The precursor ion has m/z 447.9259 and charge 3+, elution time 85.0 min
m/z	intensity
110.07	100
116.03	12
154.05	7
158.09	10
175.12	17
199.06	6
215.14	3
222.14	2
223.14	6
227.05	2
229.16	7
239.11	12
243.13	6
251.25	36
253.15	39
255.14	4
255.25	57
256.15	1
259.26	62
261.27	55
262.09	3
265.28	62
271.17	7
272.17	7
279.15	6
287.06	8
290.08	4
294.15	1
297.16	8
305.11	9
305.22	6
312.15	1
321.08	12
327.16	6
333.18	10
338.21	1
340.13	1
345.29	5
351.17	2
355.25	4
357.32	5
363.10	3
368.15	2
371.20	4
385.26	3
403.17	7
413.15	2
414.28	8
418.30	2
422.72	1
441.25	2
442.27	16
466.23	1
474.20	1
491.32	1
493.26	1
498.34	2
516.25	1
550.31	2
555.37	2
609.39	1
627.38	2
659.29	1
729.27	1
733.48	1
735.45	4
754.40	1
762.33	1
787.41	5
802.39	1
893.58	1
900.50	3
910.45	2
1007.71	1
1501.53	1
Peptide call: [TMTpro]-HLC[Carbamidomethyl]ELLPR
Confidence in the match: 0.95
Next best: none
PTMs: a TMTpro tag on the N-terminus and carbamidomethylation on C3
Error: -0.0 ppm
Intensity explained: 27%
Observed mass: 1340.756 Da
Cleavage: one end was not made by the enzyme
Fragment annotation:
mz,ion
110.07,imm(H)
158.09,y1-NH3
175.12,y1
255.14,y2-NH3
272.17,y2
305.22,whole tag
385.26,y3
403.17,LC[Carbamidomethyl]E internal
414.28,a1
422.72,b4^2
442.27,b1
498.34,y4
516.25,LC[Carbamidomethyl]EL internal
627.38,y5
787.41,y6
900.50,y7

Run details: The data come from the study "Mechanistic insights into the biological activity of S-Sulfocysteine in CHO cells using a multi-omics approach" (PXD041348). Source organism: Cricetulus griseus. Recorded for this sample: run type: fraction series; strain: CHO-K1 GS; material: cells; extract: tryptic peptides, high pH reversed-phase fraction; fraction: fraction 3. Enzymatic digestion was performed using trypsin. Spectra were acquired on timsTOF Pro.